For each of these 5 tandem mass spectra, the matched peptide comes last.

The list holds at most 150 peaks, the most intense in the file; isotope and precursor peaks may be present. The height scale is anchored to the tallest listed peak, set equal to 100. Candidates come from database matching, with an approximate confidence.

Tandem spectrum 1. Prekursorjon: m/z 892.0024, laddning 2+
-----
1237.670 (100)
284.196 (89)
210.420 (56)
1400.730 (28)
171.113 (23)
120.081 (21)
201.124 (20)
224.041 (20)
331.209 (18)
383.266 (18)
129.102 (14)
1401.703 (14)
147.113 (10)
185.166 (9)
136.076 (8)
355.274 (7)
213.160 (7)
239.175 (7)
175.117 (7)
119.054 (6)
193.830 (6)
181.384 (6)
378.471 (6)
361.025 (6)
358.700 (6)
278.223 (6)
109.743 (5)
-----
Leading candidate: GLLVYPTMVLHLDVGR
Match probability: 90%
Molecular formula: C82H135N21O21S | Cleavages seen: 6 of 15 | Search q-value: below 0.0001 | From protein: Lon protease 1 (lon1, P37945) | Position in protein: 16-31
Fragment assignments:
136.076: immonium Y
171.113: b2
175.117: y1
185.166: internal LV-CO
213.160: internal LV
284.196: b3
331.209: y3
383.266: b4
1237.670: y11
1400.730: y12

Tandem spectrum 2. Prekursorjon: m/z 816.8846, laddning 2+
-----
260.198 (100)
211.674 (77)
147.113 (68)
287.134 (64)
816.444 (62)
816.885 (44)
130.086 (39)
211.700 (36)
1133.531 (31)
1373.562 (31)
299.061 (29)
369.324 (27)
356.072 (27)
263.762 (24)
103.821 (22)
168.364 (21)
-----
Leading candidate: TANAAAGHDQAYSDIK
Match probability: 90%
Molecular formula: C68H105N21O26 | Cleavages seen: 4 of 15 | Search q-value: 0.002 | From protein: Uncharacterized protein YqiK (yqiK, P54527) | Position in protein: 73-88
Fragment assignments:
130.086: y1-NH3
147.113: y1
260.198: y2
287.134: b3
816.885: prec 2+
1133.531: y10
1373.562: b14

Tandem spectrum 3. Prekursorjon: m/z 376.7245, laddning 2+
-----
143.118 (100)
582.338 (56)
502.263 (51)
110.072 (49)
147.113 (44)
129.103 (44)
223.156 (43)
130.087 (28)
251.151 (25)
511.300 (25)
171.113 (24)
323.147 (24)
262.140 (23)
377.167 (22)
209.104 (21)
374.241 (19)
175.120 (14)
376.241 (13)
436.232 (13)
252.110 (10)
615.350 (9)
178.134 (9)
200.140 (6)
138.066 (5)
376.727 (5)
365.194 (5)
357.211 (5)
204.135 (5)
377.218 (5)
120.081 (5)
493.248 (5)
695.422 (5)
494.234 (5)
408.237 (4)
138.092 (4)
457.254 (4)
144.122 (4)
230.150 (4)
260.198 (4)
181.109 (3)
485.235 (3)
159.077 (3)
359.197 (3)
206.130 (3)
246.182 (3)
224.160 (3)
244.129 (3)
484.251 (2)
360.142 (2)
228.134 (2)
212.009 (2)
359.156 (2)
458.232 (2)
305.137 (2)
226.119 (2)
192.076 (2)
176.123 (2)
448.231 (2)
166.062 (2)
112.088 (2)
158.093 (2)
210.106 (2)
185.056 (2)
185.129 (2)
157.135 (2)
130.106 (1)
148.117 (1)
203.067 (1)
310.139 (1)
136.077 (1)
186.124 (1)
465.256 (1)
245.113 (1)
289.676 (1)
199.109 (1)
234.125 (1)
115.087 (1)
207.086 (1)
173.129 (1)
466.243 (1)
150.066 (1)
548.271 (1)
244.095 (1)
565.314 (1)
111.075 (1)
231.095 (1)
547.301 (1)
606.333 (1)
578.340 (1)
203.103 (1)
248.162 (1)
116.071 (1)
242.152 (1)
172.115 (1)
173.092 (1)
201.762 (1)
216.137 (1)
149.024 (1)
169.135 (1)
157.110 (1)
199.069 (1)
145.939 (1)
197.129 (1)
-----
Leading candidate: GLAHNIK
Match probability: 99%
Molecular formula: C33H57N11O9 | Cleavages seen: 6 of 6 | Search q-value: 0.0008 | From protein: DNA-directed RNA polymerase subunit beta' (rpoC, P37871) | Position in protein: 378-384
Fragment assignments:
110.072: immonium H
111.075: immonium H isotope
129.103: y1-H2O
130.087: y1-NH3
130.106: y1-H2O isotope
143.118: a2
144.122: a2 isotope
147.113: y1
148.117: y1 isotope
157.135: internal LA-CO
171.113: b2
172.115: b2 isotope
181.109: internal AH-CO
185.129: internal LA
200.140: internal NI-CO
209.104: internal AH
210.106: internal AH isotope
228.134: internal NI
242.152: b3
252.110: internal HN
260.198: y2
323.147: internal AHN
357.211: y3-NH3
365.194: internal HNI
374.241: y3
376.727: prec 2+
436.232: internal LAHN
465.256: a5
493.248: b5
511.300: y4
565.314: y5-NH3
578.340: a6
582.338: y5
606.333: b6
695.422: y6

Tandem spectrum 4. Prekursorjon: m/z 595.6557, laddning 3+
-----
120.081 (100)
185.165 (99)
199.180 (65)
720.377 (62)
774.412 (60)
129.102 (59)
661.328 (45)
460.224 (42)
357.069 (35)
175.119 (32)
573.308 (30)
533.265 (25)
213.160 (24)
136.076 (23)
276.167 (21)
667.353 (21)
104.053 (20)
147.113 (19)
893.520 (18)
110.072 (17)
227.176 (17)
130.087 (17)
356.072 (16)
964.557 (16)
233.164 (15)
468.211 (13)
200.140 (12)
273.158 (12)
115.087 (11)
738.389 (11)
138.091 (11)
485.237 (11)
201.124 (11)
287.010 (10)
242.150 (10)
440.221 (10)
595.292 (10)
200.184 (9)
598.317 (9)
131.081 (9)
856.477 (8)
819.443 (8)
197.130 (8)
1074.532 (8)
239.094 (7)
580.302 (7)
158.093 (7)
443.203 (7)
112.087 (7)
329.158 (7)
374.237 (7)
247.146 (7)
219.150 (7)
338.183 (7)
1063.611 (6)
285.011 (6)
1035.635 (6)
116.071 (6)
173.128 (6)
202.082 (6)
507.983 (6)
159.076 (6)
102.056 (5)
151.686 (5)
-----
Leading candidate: QEQVLLSGGVIQQETR
Match probability: 90%
Molecular formula: C75H129N23O27 | Cleavages seen: 7 of 15 | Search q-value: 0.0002 | From protein: Aspartyl/glutamyl-tRNA(Asn/Gln) amidotransferase subunit B (gatB, A0A086DQ38) | Position in protein: 232-247
Fragment assignments:
102.056: immonium E
112.087: immonium R-NH3
158.093: y1-NH3
175.119: y1
276.167: y2
468.211: b4-NH3
485.237: b4
533.265: y4
598.317: b5
661.328: y5
774.412: y6

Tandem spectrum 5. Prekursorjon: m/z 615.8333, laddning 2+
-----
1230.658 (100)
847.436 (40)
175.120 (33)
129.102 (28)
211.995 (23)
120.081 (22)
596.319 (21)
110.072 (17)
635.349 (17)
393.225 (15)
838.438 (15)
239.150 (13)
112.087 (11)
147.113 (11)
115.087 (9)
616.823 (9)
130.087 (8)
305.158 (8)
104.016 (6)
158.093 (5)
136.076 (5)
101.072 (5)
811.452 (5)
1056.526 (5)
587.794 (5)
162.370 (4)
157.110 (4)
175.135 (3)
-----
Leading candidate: GAVRPDIEAFR
Match probability: 90%
Molecular formula: C54H87N17O16 | Cleavages seen: 4 of 10 | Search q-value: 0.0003 | From protein: tRNA uridine(34) hydroxylase (trhO, O31457) | Position in protein: 147-157
Fragment assignments:
101.072: a2
112.087: immonium R-NH3
120.081: immonium F
157.110: y1-H2O
158.093: y1-NH3
175.120: y1
305.158: y2-NH3
393.225: y3
596.319: b6
635.349: y5
838.438: b8
847.436: y7
1230.658: prec

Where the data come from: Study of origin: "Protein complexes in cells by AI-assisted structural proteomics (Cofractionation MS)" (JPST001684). The sample was sourced from Bacillus subtilis subsp. subtilis str. 168. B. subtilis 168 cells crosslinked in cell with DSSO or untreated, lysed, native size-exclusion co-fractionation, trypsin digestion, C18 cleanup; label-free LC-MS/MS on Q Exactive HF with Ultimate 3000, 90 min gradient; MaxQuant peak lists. The protein sample was treated with trypsin for digestion.